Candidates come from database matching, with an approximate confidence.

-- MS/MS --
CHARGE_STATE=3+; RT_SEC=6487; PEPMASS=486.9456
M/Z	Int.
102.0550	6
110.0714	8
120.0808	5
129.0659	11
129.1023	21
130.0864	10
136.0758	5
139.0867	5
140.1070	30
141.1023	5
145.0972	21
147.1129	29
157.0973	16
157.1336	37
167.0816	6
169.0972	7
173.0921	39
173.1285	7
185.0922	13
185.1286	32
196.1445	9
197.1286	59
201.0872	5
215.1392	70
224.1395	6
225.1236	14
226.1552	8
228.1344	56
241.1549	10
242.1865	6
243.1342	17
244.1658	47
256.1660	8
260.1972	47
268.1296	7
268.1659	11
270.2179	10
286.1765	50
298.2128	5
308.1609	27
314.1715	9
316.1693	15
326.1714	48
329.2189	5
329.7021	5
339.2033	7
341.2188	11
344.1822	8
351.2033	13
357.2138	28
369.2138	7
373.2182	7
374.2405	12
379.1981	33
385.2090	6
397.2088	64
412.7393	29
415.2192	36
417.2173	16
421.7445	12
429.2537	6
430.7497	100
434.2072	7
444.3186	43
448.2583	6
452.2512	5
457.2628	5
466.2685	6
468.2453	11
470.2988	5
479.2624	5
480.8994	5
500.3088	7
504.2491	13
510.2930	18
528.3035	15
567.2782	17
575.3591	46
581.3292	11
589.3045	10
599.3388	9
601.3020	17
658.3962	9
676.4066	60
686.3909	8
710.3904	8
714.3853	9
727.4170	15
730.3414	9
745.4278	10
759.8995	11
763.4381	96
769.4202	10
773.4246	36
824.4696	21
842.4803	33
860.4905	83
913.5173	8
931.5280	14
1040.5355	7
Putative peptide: EITALAPSTMK(+56.03)IK
Estimated confidence: 90%
PTMs: propionylation on K11; Calculated monoisotopic mass: 1457.8164 Da; Mass error: -0.9 ppm; Matched intensity: 68%; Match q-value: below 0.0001
Peaks accounted for: 430.7497 (y7++) | 763.4381 (y6) | 860.4905 (y7) | 215.1392 (a2) | 397.2088 (b4-H2O) | 676.4066 (y5) | 286.1765 (int. ITA) | 326.1714 (b3-H2O) | 260.1972 (y2) | 575.3591 (y4) | 444.3186 (y3) | 173.0921 (int. TA) | 157.1336 (int. AL-CO) | 415.2192 (b4) | 842.4803 (y7-H2O) | 185.1286 (int. AL) | 147.1129 (y1) | 357.2138 (int. TALA) | 129.1023 (y1-H2O) | 145.0972 (int. TA-CO) | 510.2930 (b5-H2O) | 601.3020 (int. PSTMK(+56.03)) | 243.1342 (b2) | 157.0973 (int. PS-CO) | 417.2173 (int. TMK(+56.03)) | 528.3035 (b5) | 316.1693 (int. MK(+56.03)) | 225.1236 (b2-H2O) | 931.5280 (y8) | 185.0922 (int. PS) | 504.2491 (int. STMK(+56.03)) | 421.7445 (y7-H2O++) | 268.1659 (int. ITA-H2O) | 581.3292 (b6-H2O) | 130.0864 (y1-NH3) | 745.4278 (y6-H2O) | 270.2179 (int. K(+56.03)I-CO) | 658.3962 (y5-H2O) | 599.3388 (b6) | 714.3853 (int. PSTMK(+56.03)I) | 913.5173 (y8-H2O) | 344.1822 (b3) | 256.1660 (int. ALA) | 169.0972 (int. AP) | 373.2182 (y6-H2O++) | 500.3088 (a5) | 369.2138 (int. LAPS) | 242.1865 (y2-H2O) | 429.2537 (int. MK(+56.03)I) | 466.2685 (y8++) | 102.0550 (a1) | 167.0816 (int. PS-H2O) | 141.1023 (int. AP-CO) | 329.7021 (y5-H2O++) | 457.2628 (y8-H2O++) | 298.2128 (int. K(+56.03)I)

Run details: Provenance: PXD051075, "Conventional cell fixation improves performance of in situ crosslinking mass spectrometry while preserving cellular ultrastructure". The study's record names Escherichia coli and Homo sapiens. The study tests whether pre-fixing cells with 4% formaldehyde, optionally followed by Triton X-100 permeabilization, preserves cell structure and improves in situ protein labeling and crosslinking for crosslinking mass spectrometry. These runs are monovalent NHS-ester labeling experiments in A549 lung carcinoma cells, comparing live cells with formaldehyde-fixed and fixed plus permeabilized cells, to measure the percent of the proteome labeled. Recorded for this sample: strain: A549; material: cells; treatment: no fixation; dose: 1 mM labeling reagent; time: 30 min labeling; medium: Ham's F-12K with 10% FBS. For digestion, trypsin was used. Instrument = Orbitrap Eclipse; fragmentation = HCD.